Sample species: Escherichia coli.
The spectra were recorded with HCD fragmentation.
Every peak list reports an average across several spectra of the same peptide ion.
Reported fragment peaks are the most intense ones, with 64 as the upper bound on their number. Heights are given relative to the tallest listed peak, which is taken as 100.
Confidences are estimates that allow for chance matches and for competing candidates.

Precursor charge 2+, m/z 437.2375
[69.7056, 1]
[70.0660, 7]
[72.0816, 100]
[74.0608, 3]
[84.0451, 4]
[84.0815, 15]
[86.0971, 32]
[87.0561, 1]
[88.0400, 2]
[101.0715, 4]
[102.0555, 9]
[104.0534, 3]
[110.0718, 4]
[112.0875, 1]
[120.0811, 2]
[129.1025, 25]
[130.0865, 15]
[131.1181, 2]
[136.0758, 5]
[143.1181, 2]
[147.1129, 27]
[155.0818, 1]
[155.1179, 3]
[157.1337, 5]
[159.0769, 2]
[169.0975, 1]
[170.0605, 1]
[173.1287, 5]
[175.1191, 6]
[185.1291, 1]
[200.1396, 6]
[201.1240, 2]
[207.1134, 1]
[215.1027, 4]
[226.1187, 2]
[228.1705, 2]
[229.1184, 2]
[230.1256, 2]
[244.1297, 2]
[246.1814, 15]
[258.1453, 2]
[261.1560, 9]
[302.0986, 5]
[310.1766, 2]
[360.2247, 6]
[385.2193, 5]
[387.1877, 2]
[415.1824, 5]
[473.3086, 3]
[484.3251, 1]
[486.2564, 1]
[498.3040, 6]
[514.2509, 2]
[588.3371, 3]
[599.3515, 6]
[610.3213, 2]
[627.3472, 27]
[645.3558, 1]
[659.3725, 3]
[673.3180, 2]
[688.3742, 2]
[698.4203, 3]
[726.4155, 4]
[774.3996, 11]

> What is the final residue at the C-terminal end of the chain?
Lysine (K).

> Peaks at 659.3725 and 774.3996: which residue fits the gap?
With a residue mass of 115.0269, asparagine (N) with deamidation matches the gap of 115.0271.

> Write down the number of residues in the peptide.
8 residues.

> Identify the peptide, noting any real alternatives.
VN[+0.9840]ADIVNK
Match confidence: 0.99

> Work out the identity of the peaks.
72.08 -> immonium V, 84.08 -> immonium K-NH3, 86.10 -> immonium L/I, 87.06 -> immonium N, 88.04 -> immonium D, 129.10 -> y1-H2O, 130.09 -> y1-NH3, 147.11 -> y1, 201.12 -> internal-DI-CO, 215.10 -> b2, 229.12 -> internal-DI, 244.13 -> y2-NH3, 258.15 -> a3, 261.16 -> y2, 302.10 -> internal-N[+0.9840]AD, 360.22 -> y3, 415.18 -> internal-N[+0.9840]ADI, 473.31 -> y4, 486.26 -> a5, 514.25 -> b5, 588.34 -> y5, 659.37 -> y6, 774.40 -> y7